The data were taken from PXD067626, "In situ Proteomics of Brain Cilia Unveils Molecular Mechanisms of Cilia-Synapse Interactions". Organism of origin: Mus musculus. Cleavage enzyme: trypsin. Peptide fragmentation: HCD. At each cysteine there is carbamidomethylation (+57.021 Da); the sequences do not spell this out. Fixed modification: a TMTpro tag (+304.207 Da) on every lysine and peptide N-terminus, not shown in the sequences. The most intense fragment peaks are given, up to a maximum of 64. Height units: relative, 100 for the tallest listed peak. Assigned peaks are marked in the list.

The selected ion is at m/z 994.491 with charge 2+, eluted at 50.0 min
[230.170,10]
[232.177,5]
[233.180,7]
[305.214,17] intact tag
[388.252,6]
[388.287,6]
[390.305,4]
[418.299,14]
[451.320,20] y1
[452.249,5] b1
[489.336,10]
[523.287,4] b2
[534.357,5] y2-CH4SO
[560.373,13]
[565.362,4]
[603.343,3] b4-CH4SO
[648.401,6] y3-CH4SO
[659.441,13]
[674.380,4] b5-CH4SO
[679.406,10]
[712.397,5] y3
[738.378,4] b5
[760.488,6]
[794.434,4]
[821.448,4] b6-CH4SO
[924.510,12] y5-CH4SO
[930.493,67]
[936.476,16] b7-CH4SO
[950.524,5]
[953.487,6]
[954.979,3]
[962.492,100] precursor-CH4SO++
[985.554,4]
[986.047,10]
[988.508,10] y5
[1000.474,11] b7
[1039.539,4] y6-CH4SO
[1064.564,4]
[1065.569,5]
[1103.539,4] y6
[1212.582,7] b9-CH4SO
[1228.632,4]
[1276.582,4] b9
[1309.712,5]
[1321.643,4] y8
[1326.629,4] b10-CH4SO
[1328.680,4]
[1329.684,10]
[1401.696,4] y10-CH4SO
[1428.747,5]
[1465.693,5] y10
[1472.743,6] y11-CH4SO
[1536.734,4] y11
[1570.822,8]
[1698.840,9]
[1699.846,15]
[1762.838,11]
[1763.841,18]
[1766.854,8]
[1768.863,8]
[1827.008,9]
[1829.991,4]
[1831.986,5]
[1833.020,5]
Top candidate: M(ox)AGSAFDFENM(ox)K 90%
Chemical formula: C74[13C]14H136N16[15N]4O27S2
Calculated mass: 1986.9676 Da
Bond coverage: 8 of 11
Source protein: Rab GDP dissociation inhibitor alpha (Gdi1, P50396)
Order not fixed by the main ion series: G3-S4, F8-E9, N10-M11